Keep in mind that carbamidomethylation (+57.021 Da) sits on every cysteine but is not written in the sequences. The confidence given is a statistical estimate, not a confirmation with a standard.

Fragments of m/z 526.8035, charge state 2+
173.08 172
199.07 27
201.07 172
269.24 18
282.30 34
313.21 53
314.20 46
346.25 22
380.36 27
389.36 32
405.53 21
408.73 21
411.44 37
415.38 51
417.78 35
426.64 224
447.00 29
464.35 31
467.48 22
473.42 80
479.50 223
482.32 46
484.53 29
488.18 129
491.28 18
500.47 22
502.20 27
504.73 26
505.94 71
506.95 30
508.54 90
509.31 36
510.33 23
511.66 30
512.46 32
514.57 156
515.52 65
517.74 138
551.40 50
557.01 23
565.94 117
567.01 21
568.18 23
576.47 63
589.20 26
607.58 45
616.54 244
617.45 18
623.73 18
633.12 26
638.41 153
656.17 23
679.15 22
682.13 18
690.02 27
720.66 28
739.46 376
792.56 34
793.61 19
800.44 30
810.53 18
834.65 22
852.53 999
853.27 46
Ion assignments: 464.35 y4 | 551.40 y5 +S | 638.41 y6 +S | 739.46 y7 +T | 852.53 y8 +I | 201.07 b2 +TV | 415.38 b4 +IT | 389.36 y3-H2O | 173.08 a2 | 517.74 p-H2O^2+
Hits:
1. TVITSSGFIK - 99%
Mods: none; Molecular formula: C48H81N11O15; Monoisotopic mass: 1051.5914 Da; Error: +1.0 ppm; Backbone bonds with an ion: 5 of 9; Protein: Uncharacterized protein (NWMN_1278, A0A0H3K8J2); Protein's organism: Staphylococcus aureus; Neutral mass: 1051.592 Da

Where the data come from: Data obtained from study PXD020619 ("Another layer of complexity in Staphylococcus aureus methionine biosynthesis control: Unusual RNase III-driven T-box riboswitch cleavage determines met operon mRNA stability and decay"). This sample is of Staphylococcus aureus subsp. aureus str. Newman origin. The protein sample was treated with trypsin for digestion. MS2 fragmentation method: CID. MS2 resolution: low (0.5 m/z tolerance).